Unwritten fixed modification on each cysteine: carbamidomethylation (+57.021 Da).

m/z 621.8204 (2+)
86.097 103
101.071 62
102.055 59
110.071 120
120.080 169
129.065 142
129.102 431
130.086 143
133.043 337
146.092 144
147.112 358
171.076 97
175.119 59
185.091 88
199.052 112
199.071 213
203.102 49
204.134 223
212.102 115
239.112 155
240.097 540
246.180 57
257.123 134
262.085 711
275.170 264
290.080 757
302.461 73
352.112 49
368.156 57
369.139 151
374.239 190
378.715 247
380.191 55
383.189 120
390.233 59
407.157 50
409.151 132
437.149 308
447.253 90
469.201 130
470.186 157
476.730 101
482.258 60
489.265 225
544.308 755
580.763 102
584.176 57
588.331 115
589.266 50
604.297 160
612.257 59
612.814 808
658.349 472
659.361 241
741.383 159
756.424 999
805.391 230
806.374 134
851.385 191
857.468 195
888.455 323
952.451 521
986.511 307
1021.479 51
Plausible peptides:
- QQETPAVDVAGK (99%)
Modified residues: none
Error: +0.9 ppm
Bond coverage: 9 of 11
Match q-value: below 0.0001
Precursor neutral mass: 1241.626 Da
Peak annotations: a1 = 101.071; Imm-E = 102.055; internal AG = 129.065; y1-H2O = 129.102; y1-NH3 = 130.086; y1 = 147.112; y2 = 204.134; b2-H2O = 239.112; b2-NH3 = 240.097; b2 = 257.123; y3 = 275.170; b3-H2O = 368.156; b3-NH3 = 369.139; y4 = 374.239; y8²⁺ = 378.715; internal PAVD = 383.189; b4-H2O = 469.201; b4-NH3 = 470.186; internal PAVDV = 482.258; y5 = 489.265; y6 = 588.331; prec-H2O²⁺ = 612.814; y8 = 756.424; b8-H2O = 851.385; y9 = 857.468; y10 = 986.511
Apparently also in the isolation window: CEFM(+15.99)NPGGSVK, charge 2, m/z 621.27; its peaks: y2 = 246.180; b2 = 290.080; y4 = 390.233; b3 = 437.149; y5 = 447.253; y6 = 544.308; y7 = 658.349; y9 = 952.451

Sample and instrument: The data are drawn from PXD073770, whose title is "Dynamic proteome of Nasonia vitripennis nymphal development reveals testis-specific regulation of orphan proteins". Origin (species): Nasonia vitripennis. Protease used: trypsin. For these measurements the instrument was Q Exactive HF.